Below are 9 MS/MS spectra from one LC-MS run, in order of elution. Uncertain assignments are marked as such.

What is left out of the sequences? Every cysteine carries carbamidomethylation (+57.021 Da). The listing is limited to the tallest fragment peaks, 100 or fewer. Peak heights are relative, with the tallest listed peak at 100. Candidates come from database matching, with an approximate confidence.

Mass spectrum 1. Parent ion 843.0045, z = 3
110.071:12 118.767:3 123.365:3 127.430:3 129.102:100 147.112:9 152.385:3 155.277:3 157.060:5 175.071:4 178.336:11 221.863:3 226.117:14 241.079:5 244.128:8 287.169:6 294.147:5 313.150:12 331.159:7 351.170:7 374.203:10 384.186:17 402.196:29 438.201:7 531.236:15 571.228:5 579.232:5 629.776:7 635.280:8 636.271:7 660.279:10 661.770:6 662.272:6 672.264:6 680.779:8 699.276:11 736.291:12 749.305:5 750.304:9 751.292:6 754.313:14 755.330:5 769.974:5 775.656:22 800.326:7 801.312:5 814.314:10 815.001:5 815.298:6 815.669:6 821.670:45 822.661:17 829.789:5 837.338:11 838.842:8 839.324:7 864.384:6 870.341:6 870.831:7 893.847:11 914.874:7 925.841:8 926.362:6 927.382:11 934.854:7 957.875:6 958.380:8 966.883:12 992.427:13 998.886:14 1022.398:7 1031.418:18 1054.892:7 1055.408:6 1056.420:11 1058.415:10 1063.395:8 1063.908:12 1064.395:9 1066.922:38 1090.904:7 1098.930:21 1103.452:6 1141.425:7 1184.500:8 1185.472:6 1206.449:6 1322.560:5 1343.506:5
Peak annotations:
147.112 → y_1 +K
294.147 → y_2 +M[+15.9949]
351.170 → y_3 +G
438.201 → y_4 +S
699.276 → y_6 +CT
814.314 → y_7 +D
927.382 → y_8 +L
1056.420 → y_9 +E
1184.500 → y_10 +Q
870.341 → y_14++
998.886 → y_16++ +EQ
1063.395 → y_17++ +E
1098.930 → y_18++ +A
331.159 → b_3 +SDK
402.196 → b_4 +A
531.236 → b_5 +E
660.279 → b_6 +E
1206.449 → b_10
1343.506 → b_11 +H
672.264 → b_11++
736.291 → b_12++ +Q
914.874 → b_15++ +ELD
129.102 → y_1-H2O
287.169 → y_3-CH4SO
635.280 → y_6-CH4SO
750.304 → y_7-CH4SO
992.427 → y_9-CH4SO
925.841 → y_15-NH3++
966.883 → y_16-CH4SO++
1054.892 → y_17-NH3++
1066.922 → y_18-CH4SO++
313.150 → b_3-H2O
384.186 → b_4-H2O
175.071 → a_2
374.203 → a_4
821.670 → precursor-CH4SO+++
837.338 → precursor-NH3+++
110.071 → Imm-H
Sequences that fit:
- SDKAEEQCQ[+0.9840]EHQELDCTSGM[+15.9949]K: 65%
- SDKAEEQCQEHQ[+0.9840]ELDCTSGM[+15.9949]K: 15%
- SDKAEEQ[+0.9840]CQEHQELDCTSGM[+15.9949]K: 15%

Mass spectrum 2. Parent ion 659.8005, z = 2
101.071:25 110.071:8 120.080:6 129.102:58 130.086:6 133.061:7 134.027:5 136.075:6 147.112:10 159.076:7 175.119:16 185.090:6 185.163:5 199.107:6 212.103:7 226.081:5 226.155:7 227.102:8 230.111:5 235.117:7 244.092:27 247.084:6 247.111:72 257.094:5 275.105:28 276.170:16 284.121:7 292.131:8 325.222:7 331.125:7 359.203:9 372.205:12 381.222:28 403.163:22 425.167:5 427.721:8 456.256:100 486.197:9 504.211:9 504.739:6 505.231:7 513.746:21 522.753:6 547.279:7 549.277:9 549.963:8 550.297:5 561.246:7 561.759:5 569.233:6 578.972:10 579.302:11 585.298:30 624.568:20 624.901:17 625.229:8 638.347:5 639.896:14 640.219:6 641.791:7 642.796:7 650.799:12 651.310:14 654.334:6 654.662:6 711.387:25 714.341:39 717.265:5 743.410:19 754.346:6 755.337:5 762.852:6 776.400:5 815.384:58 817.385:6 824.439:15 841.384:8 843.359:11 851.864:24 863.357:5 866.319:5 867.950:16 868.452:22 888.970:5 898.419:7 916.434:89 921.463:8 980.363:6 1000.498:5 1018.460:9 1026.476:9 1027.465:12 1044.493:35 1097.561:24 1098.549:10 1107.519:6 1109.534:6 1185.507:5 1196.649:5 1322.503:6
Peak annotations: -
Sequences that fit: no peptide assigned

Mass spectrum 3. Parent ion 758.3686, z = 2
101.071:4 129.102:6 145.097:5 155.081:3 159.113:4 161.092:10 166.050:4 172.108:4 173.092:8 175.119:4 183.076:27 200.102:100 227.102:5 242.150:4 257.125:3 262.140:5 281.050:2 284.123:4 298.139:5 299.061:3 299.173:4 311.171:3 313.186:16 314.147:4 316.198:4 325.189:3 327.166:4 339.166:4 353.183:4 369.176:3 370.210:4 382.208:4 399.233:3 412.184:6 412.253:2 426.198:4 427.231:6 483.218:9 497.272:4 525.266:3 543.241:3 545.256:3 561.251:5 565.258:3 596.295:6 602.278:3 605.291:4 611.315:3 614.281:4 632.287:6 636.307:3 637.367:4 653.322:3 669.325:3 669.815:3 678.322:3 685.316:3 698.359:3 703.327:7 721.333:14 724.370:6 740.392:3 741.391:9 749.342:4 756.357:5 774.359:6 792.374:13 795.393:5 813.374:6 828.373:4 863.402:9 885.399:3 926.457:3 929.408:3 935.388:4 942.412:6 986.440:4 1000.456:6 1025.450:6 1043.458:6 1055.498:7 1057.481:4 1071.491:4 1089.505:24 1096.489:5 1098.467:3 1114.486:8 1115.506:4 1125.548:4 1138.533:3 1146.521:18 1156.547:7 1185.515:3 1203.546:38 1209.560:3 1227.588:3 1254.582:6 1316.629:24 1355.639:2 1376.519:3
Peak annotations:
161.092 → y_2 +AA
262.140 → y_3 +T
721.333 → y_7
792.374 → y_8 +A
863.402 → y_9 +A
1089.505 → y_11 +PE
545.256 → y_11++
1146.521 → y_12 +G
1203.546 → y_13 +G
602.278 → y_13++
1316.629 → y_14 +L
200.102 → b_2 +AQ
313.186 → b_3 +L
370.210 → b_4 +G
427.231 → b_5 +G
653.322 → b_7 +PE
724.370 → b_8 +A
795.393 → b_9 +A
1125.548 → b_12 +KSD
1254.582 → b_13 +E
1355.639 → b_14 +T
678.322 → b_14++
703.327 → y_7-H2O
774.359 → y_8-H2O
1071.491 → y_11-H2O
565.258 → y_12-NH3++
183.076 → b_2-NH3
353.183 → b_4-NH3
636.307 → b_7-NH3
669.325 → b_14-H2O++
669.815 → b_14-NH3++
172.108 → a_2
399.233 → a_5
145.097 → TA-CO internal
155.081 → GP internal
173.092 → TA internal
227.102 → PE internal
242.150 → QL internal
284.123 → GPE internal
298.139 → PEA internal
299.173 → QLG internal
325.189 → LGGP internal
369.176 → PEAA internal
497.272 → PEAAK internal
101.071 → Imm-Q
Sequences that fit:
- AQLGGPEAAKSDETAA: 99%
Calculated monoisotopic mass: 1514.7213 Da | Error: +0.9 ppm | Backbone bonds with an ion: 10 of 15

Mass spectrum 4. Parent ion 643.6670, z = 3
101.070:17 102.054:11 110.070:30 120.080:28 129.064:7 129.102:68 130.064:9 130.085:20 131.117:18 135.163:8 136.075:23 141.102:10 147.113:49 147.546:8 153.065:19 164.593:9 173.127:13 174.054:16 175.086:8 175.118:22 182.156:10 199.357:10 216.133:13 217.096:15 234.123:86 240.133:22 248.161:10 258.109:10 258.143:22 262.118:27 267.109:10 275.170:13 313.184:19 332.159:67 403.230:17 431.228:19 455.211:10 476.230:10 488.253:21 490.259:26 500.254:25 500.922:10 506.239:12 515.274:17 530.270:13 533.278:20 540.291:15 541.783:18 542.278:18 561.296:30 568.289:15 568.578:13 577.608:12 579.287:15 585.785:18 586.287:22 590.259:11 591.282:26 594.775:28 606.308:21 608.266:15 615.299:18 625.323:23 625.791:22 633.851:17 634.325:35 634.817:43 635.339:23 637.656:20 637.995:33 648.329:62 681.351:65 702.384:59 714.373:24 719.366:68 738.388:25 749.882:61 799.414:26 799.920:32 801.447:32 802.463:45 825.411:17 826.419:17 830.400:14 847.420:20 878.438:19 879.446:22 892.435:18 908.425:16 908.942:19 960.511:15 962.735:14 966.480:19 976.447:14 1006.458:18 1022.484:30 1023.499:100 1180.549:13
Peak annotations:
147.113 → y_1 +K
275.170 → y_2 +Q
403.230 → y_4 +GA
490.259 → y_5 +S
561.296 → y_6 +A
648.329 → y_7 +S
719.366 → y_8 +A
847.420 → y_9 +Q
681.351 → y_14++
749.882 → y_15++ +H
500.254 → y_15+++
799.414 → y_16++ +V
533.278 → y_16+++
332.159 → b_2 +LW[+31.9898]
431.228 → b_3 +V
568.289 → b_4 +H
738.388 → b_6 +GL
825.411 → b_7 +S
541.783 → b_9++ +KE
129.102 → y_1-H2O
130.085 → y_1-NH3
258.143 → y_2-NH3
830.400 → y_9-NH3
540.291 → a_4
637.656 → precursor-H2O+++
637.995 → precursor-NH3+++
101.070 → Imm-Q
102.054 → Imm-E
110.070 → Imm-H
799.920 → y_16++ isotope
826.419 → b_7 isotope
Sequences that fit:
- LW[+31.9898]VHGLSKEQASASGAQK: 90%
Calculated monoisotopic mass: 1927.9752 Da | Error: +2.1 ppm | Backbone bonds with an ion: 13 of 17

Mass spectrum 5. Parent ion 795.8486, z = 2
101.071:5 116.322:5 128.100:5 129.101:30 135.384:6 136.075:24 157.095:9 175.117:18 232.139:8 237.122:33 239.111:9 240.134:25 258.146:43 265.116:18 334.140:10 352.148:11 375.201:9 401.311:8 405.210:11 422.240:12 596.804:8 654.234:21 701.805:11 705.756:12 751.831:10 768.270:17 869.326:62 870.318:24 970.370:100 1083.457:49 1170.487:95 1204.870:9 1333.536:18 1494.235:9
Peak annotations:
175.117 → y_1 +R
232.139 → y_2 +G
768.270 → y_6
869.326 → y_7 +T
970.370 → y_8 +T
1083.457 → y_9 +L
1170.487 → y_10 +S
1333.536 → y_11 +Y
157.095 → b_2 +GV
258.146 → b_3 +T
240.134 → b_3-H2O
129.101 → a_2
237.122 → TY-CO internal
265.116 → TY internal
334.140 → TYS-H2O internal
352.148 → TYS internal
136.075 → Imm-Y
Sequences that fit:
- GVTYSLTTN[+0.9840]CCTGR: 45%

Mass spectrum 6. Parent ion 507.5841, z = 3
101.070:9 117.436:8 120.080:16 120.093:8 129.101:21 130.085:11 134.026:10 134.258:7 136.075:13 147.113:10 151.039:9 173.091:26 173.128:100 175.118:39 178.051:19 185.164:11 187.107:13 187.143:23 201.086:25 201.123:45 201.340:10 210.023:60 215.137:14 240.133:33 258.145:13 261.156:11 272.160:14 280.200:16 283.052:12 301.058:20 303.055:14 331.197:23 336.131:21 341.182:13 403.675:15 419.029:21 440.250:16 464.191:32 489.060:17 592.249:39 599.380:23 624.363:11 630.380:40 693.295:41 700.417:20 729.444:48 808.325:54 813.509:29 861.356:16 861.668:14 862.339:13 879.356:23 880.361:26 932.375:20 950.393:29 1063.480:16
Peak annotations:
175.118 → y_1 +R
464.191 → y_3 +Q[+0.9840]C
592.249 → y_4 +Q
693.295 → y_5 +T
808.325 → y_6 +D
879.356 → y_7 +A
950.393 → y_8 +A
1063.480 → y_9 +L
201.123 → b_2 +TV
272.160 → b_3 +A
861.356 → y_7-H2O
862.339 → y_7-NH3
341.182 → b_4-H2O
440.250 → b_5-H2O
624.363 → b_7-H2O
173.128 → a_2
187.107 → SV internal
240.133 → VAS-H2O internal
258.145 → VAS internal
101.070 → Imm-Q
Sequences that fit:
- TVASVLAADTQQ[+0.9840]CR: 95%
Calculated monoisotopic mass: 1519.7301 Da | Error: +0.3 ppm | Backbone bonds with an ion: 10 of 13

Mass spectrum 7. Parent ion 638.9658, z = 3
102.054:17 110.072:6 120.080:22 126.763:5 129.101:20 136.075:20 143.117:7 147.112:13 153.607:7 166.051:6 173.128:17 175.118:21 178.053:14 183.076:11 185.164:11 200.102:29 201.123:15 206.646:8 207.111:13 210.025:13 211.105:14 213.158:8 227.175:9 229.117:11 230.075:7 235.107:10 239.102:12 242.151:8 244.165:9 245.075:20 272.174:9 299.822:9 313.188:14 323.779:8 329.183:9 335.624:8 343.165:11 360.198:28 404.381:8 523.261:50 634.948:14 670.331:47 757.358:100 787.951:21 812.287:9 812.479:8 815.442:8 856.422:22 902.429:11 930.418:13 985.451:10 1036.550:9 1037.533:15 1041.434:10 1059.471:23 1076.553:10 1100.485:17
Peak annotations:
175.118 → y_1 +R
360.198 → y_3 +AN
523.261 → y_4 +Y
670.331 → y_5 +F
757.358 → y_6 +S
856.422 → y_7 +V
1100.485 → y_9 +DE
200.102 → b_2 +AQ
313.188 → b_3 +L
930.418 → b_10
1059.471 → b_11 +E
183.076 → b_2-NH3
1041.434 → b_11-H2O
201.123 → EV-CO internal
207.111 → SF-CO internal
229.117 → EV internal
230.075 → GN[+0.9840]G internal
235.107 → SF internal
242.151 → QL internal
245.075 → DE internal
102.054 → Imm-E
120.080 → Imm-F
136.075 → Imm-Y
Sequences that fit:
- AQLGN[+0.9840]GSSVDEVSFYANR: 90%
Calculated monoisotopic mass: 1913.8755 Da | Error: +0.0 ppm | Backbone bonds with an ion: 10 of 17

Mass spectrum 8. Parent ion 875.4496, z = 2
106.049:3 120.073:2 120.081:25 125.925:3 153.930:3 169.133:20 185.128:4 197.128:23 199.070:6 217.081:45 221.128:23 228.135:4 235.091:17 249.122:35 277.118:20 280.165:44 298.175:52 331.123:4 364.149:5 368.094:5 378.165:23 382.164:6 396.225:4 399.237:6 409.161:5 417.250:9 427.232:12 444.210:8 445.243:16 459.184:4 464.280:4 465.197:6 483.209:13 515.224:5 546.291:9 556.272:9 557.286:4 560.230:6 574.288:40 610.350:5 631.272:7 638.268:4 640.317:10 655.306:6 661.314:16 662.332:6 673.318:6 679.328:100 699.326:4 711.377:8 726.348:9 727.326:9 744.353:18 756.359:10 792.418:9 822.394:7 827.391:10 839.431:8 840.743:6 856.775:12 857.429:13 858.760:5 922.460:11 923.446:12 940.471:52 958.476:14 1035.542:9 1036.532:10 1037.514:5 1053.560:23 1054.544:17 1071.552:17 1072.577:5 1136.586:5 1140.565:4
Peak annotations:
106.049 → y_1 +S
235.091 → y_2 +E
382.164 → y_3 +F
483.209 → y_4 +T
679.328 → y_6 +PV
792.418 → y_7 +I
185.128 → b_2 +LA
744.353 → b_7
857.429 → b_8 +I
958.476 → b_9 +T
1071.552 → b_10 +I
217.081 → y_2-H2O
364.149 → y_3-H2O
465.197 → y_4-H2O
661.314 → y_6-H2O
396.225 → b_4-H2O
726.348 → b_7-H2O
727.326 → b_7-NH3
839.431 → b_8-H2O
940.471 → b_9-H2O
1053.560 → b_10-H2O
1054.544 → b_10-NH3
169.133 → PV-CO internal
197.128 → PV internal
221.128 → TF-CO internal
249.122 → TF internal
277.118 → FE internal
280.165 → PVT-H2O internal
298.175 → PVT internal
331.123 → SNE internal
378.165 → TFE internal
444.210 → SNEI internal
445.243 → PVTF internal
459.184 → QSNE internal
574.288 → PVTFE internal
120.081 → Imm-F
Sequences that fit:
- LATQSNEITIPVTFES: 99%
Calculated monoisotopic mass: 1748.8832 Da | Error: +0.8 ppm | Backbone bonds with an ion: 9 of 15

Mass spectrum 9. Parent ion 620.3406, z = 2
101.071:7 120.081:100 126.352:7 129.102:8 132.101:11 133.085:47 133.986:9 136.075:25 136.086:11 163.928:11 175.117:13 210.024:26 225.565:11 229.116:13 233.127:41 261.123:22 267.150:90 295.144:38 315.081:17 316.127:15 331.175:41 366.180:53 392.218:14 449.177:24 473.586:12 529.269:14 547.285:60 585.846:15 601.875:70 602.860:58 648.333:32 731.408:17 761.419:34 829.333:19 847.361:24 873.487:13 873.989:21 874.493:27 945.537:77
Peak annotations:
547.285 → y_4
648.333 → y_5 +T
761.419 → y_6 +L
874.493 → y_7 +L
945.537 → y_8 +A
295.144 → b_2 +FF
366.180 → b_3 +A
129.102 → y_1-H2O
331.175 → y_2-H2O
873.487 → b_8-H2O
267.150 → a_2
120.081 → Imm-F
Sequences that fit:
- FFALLTPTW[+15.9949]K: 70%

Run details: This sample is of Homo sapiens origin. The study assesses protamine isoforms and post-translational modifications in human sperm to find how they differ in infertile men with reduced sperm motility or low sperm count. Sperm from fertile normozoospermic men, infertile asthenozoospermic men and infertile oligoasthenoteratozoospermic men were analysed by top-down and bottom-up LC-MS. These bottom-up runs digest gel-isolated protamine bands with trypsin, chymotrypsin or elastase. Sample details: material: sperm; extract: acid-extracted protamines, gel bands of protamine 1 and 2. The enzyme used for digestion was trypsin. Mass spectrometer used: Orbitrap Fusion Lumos.